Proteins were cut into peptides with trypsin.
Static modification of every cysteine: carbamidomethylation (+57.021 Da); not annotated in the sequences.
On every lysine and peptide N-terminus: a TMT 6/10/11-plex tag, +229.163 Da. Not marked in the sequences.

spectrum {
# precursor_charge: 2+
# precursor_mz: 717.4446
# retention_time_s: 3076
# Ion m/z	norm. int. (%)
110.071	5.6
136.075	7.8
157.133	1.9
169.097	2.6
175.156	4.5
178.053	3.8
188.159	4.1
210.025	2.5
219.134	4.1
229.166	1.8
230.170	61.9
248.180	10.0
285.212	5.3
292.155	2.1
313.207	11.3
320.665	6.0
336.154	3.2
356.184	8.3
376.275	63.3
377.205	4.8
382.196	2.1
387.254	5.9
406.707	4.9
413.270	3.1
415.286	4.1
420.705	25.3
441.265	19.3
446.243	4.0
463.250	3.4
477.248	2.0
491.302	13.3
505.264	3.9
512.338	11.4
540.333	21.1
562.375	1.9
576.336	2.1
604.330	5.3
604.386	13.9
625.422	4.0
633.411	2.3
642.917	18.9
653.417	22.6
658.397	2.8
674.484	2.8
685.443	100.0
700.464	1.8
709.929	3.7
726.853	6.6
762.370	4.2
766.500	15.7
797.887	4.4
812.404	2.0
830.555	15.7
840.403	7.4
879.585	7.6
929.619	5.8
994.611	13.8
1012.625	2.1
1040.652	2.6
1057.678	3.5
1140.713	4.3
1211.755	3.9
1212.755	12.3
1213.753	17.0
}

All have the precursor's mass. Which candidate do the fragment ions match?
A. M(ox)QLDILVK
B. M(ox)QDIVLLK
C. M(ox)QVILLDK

C, that is, M(ox)QVILLDK.

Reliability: 99%
Peaks accounted for:
- whole tag, 230.170
- y1, 376.275
- b1, 377.205
- b2-CH4SO, 441.265
- y2, 491.302
- b2, 505.264
- b3-CH4SO, 540.333
- a3, 576.336
- b3, 604.330
- y3, 604.386
- b4-CH4SO, 653.417
- precursor-CH4SO^2, 685.443
- b5-CH4SO, 766.500
- y5, 830.555
- b6-CH4SO, 879.585
- y6, 929.619
- b7-CH4SO, 994.611
- y7-NH3, 1040.652
- y7, 1057.678